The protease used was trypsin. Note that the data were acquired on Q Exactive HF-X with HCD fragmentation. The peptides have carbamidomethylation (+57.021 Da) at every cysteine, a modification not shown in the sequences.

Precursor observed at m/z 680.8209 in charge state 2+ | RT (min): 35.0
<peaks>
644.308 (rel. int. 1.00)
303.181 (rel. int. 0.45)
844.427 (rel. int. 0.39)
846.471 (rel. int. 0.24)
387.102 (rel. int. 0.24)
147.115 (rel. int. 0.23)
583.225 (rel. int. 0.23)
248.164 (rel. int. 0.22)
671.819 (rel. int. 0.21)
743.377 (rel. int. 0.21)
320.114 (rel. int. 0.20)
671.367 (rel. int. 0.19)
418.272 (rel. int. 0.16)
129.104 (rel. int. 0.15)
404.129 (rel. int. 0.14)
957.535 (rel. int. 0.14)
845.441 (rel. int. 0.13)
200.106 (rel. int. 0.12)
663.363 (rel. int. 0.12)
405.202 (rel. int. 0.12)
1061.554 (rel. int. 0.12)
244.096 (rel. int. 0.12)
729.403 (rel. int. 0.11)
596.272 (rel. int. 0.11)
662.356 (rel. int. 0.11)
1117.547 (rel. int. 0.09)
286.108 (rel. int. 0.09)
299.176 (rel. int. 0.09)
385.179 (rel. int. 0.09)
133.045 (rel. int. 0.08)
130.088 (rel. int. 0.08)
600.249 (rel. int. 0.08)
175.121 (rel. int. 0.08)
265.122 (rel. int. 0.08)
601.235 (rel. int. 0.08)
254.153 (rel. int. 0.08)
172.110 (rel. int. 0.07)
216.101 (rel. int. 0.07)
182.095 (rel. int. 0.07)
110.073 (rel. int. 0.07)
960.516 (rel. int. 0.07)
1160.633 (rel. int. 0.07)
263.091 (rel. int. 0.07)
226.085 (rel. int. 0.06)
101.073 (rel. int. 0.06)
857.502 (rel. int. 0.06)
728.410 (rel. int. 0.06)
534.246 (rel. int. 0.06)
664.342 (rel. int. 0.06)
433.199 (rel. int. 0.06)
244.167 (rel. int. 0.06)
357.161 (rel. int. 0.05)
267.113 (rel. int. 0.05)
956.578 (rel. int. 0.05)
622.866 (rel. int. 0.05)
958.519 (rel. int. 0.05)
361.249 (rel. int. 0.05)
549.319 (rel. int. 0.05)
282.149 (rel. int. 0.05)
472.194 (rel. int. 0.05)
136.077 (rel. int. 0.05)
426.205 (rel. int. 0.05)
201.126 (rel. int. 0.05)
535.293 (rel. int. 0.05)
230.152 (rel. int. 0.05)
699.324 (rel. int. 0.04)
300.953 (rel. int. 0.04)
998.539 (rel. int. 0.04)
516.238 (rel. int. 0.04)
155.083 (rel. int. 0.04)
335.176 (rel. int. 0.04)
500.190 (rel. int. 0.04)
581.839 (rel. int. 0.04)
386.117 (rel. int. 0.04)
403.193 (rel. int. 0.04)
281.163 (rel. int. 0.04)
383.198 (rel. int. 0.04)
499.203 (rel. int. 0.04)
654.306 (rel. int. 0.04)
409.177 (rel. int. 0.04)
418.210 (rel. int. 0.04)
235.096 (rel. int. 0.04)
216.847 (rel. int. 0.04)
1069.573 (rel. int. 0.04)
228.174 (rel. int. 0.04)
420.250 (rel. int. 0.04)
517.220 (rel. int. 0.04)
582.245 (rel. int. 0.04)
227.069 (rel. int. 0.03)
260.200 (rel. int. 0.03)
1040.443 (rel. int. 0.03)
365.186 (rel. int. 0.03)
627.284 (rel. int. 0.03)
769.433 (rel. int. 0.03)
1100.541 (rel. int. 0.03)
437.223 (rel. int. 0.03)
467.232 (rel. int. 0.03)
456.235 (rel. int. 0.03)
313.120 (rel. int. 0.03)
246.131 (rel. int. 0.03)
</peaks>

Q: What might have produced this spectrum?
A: QDCLTVPEDQR, very strong, 99%

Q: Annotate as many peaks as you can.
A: {"101.073": "a1", "133.045": "imm(C(cam))", "175.121": "y1", "216.101": "a2", "226.085": "b2-H2O", "227.069": "b2-NH3", "244.096": "b2", "303.181": "y2", "386.117": "b3-H2O", "387.102": "b3-NH3", "404.129": "b3", "418.210": "y3", "499.203": "b4-H2O", "500.190": "b4-NH3", "600.249": "b5-H2O", "601.235": "b5-NH3", "627.284": "y5-NH3", "644.308": "y5", "671.819": "p-H2O^2", "699.324": "b6-H2O", "743.377": "y6", "844.427": "y7", "1040.443": "b9-H2O", "1117.547": "y9"}